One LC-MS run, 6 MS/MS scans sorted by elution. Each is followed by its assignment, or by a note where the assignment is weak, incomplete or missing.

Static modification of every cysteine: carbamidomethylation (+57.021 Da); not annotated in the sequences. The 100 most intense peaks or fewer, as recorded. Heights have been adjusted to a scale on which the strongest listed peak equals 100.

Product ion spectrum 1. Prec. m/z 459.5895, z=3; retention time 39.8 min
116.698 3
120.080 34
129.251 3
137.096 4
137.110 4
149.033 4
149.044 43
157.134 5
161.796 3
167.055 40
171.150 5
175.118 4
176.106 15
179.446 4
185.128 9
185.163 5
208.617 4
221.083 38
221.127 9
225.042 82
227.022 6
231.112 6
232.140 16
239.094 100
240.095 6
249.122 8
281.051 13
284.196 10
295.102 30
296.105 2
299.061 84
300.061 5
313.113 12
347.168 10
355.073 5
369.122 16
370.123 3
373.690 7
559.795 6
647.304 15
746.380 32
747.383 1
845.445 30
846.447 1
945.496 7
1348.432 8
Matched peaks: none
Match: unknown
Precursor neutral mass: 1375.747 Da

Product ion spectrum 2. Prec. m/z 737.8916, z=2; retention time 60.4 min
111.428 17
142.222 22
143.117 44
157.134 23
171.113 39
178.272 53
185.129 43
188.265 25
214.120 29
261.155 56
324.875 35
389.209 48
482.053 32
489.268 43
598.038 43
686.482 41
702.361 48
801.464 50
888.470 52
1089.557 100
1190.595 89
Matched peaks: none
Match: unassigned
Precursor neutral mass: 1473.769 Da

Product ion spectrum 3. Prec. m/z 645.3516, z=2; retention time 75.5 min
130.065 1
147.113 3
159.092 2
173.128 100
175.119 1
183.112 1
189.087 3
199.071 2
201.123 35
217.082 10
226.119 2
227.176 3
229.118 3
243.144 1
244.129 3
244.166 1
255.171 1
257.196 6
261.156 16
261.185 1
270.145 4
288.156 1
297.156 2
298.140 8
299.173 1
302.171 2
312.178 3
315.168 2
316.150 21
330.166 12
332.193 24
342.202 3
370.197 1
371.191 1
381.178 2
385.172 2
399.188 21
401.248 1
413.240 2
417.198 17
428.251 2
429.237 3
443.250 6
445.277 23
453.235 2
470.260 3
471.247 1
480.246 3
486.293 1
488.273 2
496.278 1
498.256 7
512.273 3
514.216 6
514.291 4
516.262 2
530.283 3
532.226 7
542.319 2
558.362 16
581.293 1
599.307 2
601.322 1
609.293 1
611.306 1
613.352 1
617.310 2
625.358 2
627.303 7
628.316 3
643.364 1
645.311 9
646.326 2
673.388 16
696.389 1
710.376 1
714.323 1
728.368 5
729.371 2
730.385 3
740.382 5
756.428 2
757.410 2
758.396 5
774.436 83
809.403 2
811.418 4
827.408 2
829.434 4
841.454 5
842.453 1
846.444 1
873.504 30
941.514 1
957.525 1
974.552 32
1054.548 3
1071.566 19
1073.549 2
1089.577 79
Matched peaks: none
Match: no confident match
Precursor neutral mass: 1288.689 Da

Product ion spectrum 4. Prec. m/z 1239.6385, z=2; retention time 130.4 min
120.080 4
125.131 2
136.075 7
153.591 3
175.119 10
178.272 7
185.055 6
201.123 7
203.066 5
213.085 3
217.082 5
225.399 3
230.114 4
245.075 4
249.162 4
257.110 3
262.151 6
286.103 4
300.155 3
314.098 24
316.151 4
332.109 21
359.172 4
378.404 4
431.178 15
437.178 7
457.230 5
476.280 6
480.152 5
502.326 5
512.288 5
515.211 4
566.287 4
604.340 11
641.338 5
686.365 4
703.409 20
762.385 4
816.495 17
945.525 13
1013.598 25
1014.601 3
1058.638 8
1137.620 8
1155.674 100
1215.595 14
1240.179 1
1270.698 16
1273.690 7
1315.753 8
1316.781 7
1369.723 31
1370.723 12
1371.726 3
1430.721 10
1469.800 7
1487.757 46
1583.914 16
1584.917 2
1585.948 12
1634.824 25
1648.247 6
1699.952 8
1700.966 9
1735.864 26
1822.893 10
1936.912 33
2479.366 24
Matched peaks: none
Match: not identified
Precursor neutral mass: 2477.262 Da

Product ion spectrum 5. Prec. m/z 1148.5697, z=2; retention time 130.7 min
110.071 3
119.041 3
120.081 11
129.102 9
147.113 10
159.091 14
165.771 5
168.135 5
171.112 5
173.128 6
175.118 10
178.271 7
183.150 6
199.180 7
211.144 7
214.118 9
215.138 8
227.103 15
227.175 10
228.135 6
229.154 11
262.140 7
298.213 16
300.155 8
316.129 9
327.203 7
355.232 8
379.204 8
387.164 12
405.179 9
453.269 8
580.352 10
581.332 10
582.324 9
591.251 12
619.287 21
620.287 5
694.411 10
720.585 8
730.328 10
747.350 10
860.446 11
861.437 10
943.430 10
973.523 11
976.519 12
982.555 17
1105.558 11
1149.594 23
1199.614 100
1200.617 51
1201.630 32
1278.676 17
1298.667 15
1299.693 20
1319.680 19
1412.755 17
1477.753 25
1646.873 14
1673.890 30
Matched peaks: none
Match: no peptide assigned
Precursor neutral mass: 2295.125 Da

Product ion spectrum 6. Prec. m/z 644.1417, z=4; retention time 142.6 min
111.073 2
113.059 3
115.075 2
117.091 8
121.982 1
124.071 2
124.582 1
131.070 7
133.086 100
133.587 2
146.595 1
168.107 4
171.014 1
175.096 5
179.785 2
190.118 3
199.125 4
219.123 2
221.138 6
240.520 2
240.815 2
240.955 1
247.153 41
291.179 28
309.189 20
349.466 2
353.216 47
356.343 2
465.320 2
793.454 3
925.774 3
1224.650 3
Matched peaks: none
Match: not identified
Precursor neutral mass: 2572.538 Da

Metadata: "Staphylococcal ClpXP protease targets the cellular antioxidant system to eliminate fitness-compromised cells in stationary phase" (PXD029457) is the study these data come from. Species sampled: Staphylococcus aureus. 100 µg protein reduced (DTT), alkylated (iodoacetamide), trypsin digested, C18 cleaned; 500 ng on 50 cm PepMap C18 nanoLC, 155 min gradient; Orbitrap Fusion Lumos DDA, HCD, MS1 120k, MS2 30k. Proteins were cut into peptides with trypsin. The instrument was Orbitrap Fusion Lumos.